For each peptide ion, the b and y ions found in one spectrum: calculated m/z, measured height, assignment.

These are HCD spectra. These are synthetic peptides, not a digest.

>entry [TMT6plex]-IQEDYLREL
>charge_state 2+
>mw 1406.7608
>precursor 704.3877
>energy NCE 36
Peak m/z  Relative intensity  assignment
132.102  4  y1
261.145  2  y2
343.254  39  b1
417.246  10  y3
471.313  20  b2
530.330  5  y4
574.319  23  b7^2
600.355  15  b3
638.840  10  b8^2
693.393  76  y5
715.382  100  b4
808.420  11  y6
878.446  36  b5
937.463  6  y7
991.530  12  b6
1065.521  17  y8

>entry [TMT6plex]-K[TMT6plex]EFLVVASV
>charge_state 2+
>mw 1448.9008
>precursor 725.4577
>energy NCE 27
Peak m/z  Relative intensity  assignment
205.118  6  y2
276.155  2  y3
375.224  2  y4
488.815  12  b4^2
538.349  45  b5^2
587.376  7  y6
587.884  83  b6^2
623.402  100  b7^2
666.918  52  b8^2
863.539  1  b3
976.623  3  b4
1075.692  6  b5
1174.760  4  b6
1245.797  2  b7

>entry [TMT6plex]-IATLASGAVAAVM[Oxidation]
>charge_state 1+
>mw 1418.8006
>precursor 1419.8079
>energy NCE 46
Peak m/z  Relative intensity  assignment
166.053  10  y1
265.122  6  y2
343.254  97  b1
414.291  100  b2
515.339  92  b3
628.423  25  b4
699.460  30  b5
786.492  15  b6
843.514  15  b7

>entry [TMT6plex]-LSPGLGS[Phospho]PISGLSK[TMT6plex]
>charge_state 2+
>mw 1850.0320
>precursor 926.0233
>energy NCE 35
Peak m/z  Relative intensity  assignment
343.254  96  b1
376.276  79  y1
430.286  100  b2
463.308  33  y2
576.392  10  y3
584.361  11  b4
633.413  22  y4
697.445  20  b5
711.384  8  y12^2
720.445  42  y5
754.466  10  b6
833.529  6  y6
930.582  86  y7
1154.602  5  y9

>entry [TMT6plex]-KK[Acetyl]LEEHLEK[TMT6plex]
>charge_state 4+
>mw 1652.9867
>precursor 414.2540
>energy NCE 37
Peak m/z  Relative intensity  assignment
264.689  2  b2^2
321.231  2  b3^2
376.276  59  y1
378.234  56  y4^2
432.917  2  y8^3
442.756  12  y5^2
505.318  100  y2
507.277  14  y6^2
528.371  25  b2
563.819  32  y7^2
618.402  70  y3
648.872  2  y8^2
755.461  8  y4
884.504  4  y5

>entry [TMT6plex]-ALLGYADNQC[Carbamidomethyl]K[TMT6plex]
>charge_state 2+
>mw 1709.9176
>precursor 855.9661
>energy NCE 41
Peak m/z  Relative intensity  assignment
301.207  100  b1
376.276  24  y1
414.291  69  b2
527.375  26  b3
536.306  20  y2
584.397  32  b4
664.365  7  y3
747.460  12  b5
778.408  15  y4
818.497  5  b6
893.435  6  y5
933.524  10  b7
964.472  7  y6
1047.567  4  b8
1127.535  2  y7
1175.626  1  b9
1184.557  6  y8
1297.641  2  y9

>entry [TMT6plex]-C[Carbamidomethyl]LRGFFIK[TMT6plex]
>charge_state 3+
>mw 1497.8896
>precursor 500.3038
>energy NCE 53
Peak m/z  Relative intensity  assignment
330.197  10  b3^2
358.707  4  b4^2
376.276  63  y1
390.201  100  b1
432.242  3  b5^2
489.360  23  y2
503.285  24  b2
636.428  7  y3
659.386  1  b3
840.518  1  y5
863.476  1  b5

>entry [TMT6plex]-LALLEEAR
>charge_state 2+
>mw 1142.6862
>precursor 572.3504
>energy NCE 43
Peak m/z  Relative intensity  assignment
175.119  65  y1
246.156  100  y2
343.254  36  b1
375.199  20  y3
414.291  44  b2
504.241  4  y4
527.375  47  b3
617.325  5  y5
640.460  22  b4
730.409  5  y6
769.502  20  b5
801.446  14  y7
898.545  8  b6

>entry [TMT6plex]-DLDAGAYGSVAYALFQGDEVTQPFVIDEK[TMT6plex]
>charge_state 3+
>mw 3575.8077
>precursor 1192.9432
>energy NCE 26
Peak m/z  Relative intensity  assignment
376.276  10  y1
505.318  9  y2
538.813  11  y7^2
573.308  5  b3
620.345  17  y3
644.345  5  b4
733.429  20  y4
772.404  12  b6
832.498  7  y5
935.467  13  b7
979.566  3  y6
992.489  5  b8
1076.619  100  y7
1079.521  3  b9
1178.589  17  b10
1204.677  11  y8
1249.626  16  b11
1305.725  27  y9
1404.794  5  y10
1412.690  12  b12
1483.727  10  b13
1743.879  4  b15

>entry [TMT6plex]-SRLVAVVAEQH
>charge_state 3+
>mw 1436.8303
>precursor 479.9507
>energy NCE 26
Peak m/z  Relative intensity  assignment
156.077  100  y1
237.155  3  b2^2
284.135  10  y2
343.232  1  b4^2
378.750  2  b5^2
413.178  1  y3
428.284  6  b6^2
477.819  18  b7^2
484.215  3  y4
513.337  26  b8^2
577.858  72  b9^2
583.283  2  y5
641.888  72  b10^2
855.561  1  b6
954.630  1  b7
1025.667  1  b8
1154.709  4  b9

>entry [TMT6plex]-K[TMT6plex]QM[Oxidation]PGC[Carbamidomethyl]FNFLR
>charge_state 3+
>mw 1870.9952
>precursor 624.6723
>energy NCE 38
Peak m/z  Relative intensity  assignment
175.119  100  y1
288.203  10  y2
294.218  36  b1^2
358.247  65  b2^2
431.765  12  b3^2
435.271  6  y3
505.747  5  y8^2
508.802  8  b5^2
549.314  9  y4
587.428  10  b1
588.817  11  b6^2
662.351  6  b7^2
696.383  9  y5
715.487  11  b2
719.373  14  b8^2
856.413  11  y6
913.435  13  y7
1010.488  55  y8

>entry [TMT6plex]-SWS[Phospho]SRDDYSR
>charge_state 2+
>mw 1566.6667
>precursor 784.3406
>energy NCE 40
Peak m/z  Relative intensity  assignment
175.119  51  y1
262.151  9  y2
317.202  44  b1
425.214  100  y3
503.282  20  b2
540.241  51  y4
655.268  11  y5
898.401  3  y7

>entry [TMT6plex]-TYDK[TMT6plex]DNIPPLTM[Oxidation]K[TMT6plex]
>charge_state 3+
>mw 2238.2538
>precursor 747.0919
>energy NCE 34
Peak m/z  Relative intensity  assignment
331.218  5  b1
376.276  13  y1
417.751  9  y5^2
466.278  35  y6^2
483.787  2  b4^2
494.281  2  b2
523.311  2  y2
541.300  48  b5^2
598.322  100  b6^2
609.308  18  b3
624.359  6  y3
654.864  66  b7^2
703.390  16  b8^2
737.443  2  y4
751.916  2  b9^2
808.458  3  b10^2
815.984  2  y10^2
834.496  7  y5
931.548  16  y6
1081.593  3  b5
1195.636  11  b6
1308.720  9  b7

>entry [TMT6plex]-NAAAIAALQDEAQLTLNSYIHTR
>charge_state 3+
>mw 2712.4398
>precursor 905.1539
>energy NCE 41
Peak m/z  Relative intensity  assignment
175.119  19  y1
276.167  10  y2
344.213  8  b1
413.226  14  y3
415.250  16  b2
486.287  37  b3
526.310  7  y4
557.324  100  b4
670.409  73  b5
689.373  5  y5
741.446  66  b6
776.405  10  y6
812.483  71  b7
890.448  17  y7
925.567  14  b8
1003.532  13  y8
1104.580  18  y9
1168.652  3  b10
1217.664  11  y10
1297.695  3  b11
1345.722  6  y11
1416.759  4  y12